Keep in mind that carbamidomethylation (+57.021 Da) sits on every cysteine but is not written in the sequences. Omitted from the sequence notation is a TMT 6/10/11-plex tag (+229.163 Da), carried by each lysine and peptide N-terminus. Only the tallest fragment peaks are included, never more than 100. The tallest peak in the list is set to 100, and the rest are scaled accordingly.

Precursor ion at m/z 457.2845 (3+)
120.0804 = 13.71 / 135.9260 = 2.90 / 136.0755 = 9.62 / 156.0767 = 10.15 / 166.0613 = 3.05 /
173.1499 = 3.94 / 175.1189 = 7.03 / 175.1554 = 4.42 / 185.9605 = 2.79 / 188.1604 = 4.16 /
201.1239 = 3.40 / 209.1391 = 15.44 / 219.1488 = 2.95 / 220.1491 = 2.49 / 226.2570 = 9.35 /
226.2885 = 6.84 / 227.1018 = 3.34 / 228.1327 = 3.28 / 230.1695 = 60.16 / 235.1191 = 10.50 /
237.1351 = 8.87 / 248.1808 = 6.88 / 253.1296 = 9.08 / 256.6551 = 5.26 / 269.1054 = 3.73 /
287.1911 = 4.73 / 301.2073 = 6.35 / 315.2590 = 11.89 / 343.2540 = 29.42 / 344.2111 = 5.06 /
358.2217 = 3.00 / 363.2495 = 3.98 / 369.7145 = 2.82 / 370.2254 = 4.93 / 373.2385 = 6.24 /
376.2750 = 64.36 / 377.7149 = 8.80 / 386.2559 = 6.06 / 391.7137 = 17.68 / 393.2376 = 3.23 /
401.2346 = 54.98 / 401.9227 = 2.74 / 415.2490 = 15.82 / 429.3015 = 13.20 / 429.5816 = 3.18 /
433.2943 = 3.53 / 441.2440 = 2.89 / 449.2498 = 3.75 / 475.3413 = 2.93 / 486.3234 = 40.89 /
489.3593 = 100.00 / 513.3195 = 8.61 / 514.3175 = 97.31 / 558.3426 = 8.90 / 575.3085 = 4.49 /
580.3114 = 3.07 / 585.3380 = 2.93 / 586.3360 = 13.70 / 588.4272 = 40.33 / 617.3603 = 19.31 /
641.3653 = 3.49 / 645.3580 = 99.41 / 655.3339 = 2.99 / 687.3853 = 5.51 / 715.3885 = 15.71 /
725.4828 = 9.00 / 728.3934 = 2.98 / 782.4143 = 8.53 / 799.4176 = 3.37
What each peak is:
* 209.1391 = internal HV-CO
* 228.1327 = internal NL
* 230.1695 = tag ion
* 237.1351 = internal HV
* 269.1054 = internal MH
* 287.1911 = b1
* 363.2495 = y4(2+)
* 373.2385 = a2
* 376.2750 = y1
* 391.7137 = b5(2+)
* 401.2346 = b2
* 441.2440 = b6(2+)
* 486.3234 = a3
* 489.3593 = y2
* 514.3175 = b3
* 588.4272 = y3
* 617.3603 = a4
* 645.3580 = b4
* 725.4828 = y4
* 782.4143 = b5
Candidates, best first:
- GNLMHVLK, near certain
Elemental formula: C56[13C]8H110N14[15N]2O14S
Calculated mass: 1368.8317 Da
Precursor error: -0.0 ppm
From protein: Receptor-interacting serine/threonine-protein kinase 1 (RIPK1, Q13546)
Protein positions: 98-105

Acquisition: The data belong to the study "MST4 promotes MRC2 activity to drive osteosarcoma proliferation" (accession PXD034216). Sample organism: Homo sapiens. Experimental condition: strain: SaOS-2; material: osteosarcoma cells; tmt mix: MST4 overexpression and empty vector control, three replicates each. Digestion protease: trypsin. Instrument: Orbitrap Fusion, HCD.